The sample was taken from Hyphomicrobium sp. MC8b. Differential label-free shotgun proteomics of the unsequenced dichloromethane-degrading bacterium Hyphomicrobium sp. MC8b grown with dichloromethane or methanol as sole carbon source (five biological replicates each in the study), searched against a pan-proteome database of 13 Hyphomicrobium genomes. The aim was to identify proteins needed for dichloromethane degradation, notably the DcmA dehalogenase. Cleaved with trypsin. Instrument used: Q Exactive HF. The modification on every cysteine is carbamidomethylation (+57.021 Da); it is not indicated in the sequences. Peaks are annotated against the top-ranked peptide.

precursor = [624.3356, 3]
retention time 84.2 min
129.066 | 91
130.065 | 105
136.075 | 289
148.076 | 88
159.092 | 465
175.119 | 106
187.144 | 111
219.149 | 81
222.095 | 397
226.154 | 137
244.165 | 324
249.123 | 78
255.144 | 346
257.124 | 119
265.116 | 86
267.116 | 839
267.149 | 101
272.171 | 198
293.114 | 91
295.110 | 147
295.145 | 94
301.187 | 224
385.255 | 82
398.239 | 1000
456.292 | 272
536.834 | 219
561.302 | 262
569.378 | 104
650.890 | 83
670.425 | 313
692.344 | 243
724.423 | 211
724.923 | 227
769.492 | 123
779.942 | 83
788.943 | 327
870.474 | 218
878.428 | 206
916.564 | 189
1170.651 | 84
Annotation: {"y1 +R": 175.119, "y2 +P": 272.171, "y3 +L": 385.255, "y4 +A": 456.292, "y5 +I": 569.378, "y6 +T": 670.425, "y7 +V": 769.492, "y8 +F": 916.564, "y9++ +R": 536.834, "y11++ +LD": 650.890, "y12++ +F": 724.423, "y13++ +E": 788.943, "y14++ +Y": 870.474, "b2 +MY": 295.110, "y2-NH3": 255.144, "y13-H2O++": 779.942, "a2": 267.116, "int. YE-CO": 265.116, "int. YE": 293.114, "immonium Y": 136.075, "y12++ iso1": 724.923}
Likeliest peptide: MYEFLDRFVTIALPR
How sure: 99%
Chemical formula: C88H135N21O22S; Error: +2.1 ppm; Intensity explained: 52%; Cleavages seen: 13 of 14; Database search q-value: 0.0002; Neutral mass: 1869.985 Da; Residues the ladder does not order: L5-D6
Likely also present: AGQFFVGATLWMYPGPK/3 at m/z 623.98, with b2 129.066, y2 244.165, b3 257.124, y3 301.187, y4 398.239, y5 561.302, y6 692.344, y7 878.428